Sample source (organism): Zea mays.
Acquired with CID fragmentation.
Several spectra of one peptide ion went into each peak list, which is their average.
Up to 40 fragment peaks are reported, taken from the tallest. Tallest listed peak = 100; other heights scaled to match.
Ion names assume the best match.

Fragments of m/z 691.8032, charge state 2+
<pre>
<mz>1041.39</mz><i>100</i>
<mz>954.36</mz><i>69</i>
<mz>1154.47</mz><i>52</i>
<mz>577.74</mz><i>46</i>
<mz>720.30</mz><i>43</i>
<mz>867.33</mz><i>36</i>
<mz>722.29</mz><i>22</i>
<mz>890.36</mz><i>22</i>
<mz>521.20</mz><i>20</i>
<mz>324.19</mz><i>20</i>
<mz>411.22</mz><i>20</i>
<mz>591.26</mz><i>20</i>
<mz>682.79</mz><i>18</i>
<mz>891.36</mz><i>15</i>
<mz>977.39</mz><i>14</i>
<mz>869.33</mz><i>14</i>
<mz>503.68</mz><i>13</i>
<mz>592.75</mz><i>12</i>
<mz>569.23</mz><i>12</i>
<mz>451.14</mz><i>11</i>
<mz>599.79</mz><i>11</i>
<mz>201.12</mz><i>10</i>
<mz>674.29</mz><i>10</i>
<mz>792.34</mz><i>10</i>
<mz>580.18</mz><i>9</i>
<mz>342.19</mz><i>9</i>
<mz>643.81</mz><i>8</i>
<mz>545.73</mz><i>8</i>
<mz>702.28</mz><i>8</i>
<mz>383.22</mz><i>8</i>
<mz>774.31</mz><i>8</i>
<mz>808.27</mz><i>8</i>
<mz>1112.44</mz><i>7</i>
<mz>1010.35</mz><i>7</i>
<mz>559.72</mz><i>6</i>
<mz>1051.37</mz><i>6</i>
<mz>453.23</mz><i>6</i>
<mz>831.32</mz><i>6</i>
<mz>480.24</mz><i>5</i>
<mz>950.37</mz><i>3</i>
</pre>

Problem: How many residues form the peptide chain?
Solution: A total of 12 residues.

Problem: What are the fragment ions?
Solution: 591.26: y5, 720.30: y6, 867.33: y7, 954.36: y8, 1041.39: y9, 521.20: y9++, 1154.47: y10, 577.74: y10++, 792.34: b7, 702.28: y6-H2O, 890.36: y8-CH4SO, 977.39: y9-CH4SO, 569.23: y10-NH3++, 324.19: b3-H2O, 411.22: b4-H2O, 774.31: b7-H2O, 201.12: a2, 682.79: p-H2O++, 451.14: int SSM(+15.99)E, 891.36: y8-CH4SO M+1

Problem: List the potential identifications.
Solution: EVLSSM(+15.99)EEEADK
How sure: very strong, 99%
Close rivals: none close

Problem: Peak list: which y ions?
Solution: y5, y6, y7, y8, y9 and y10.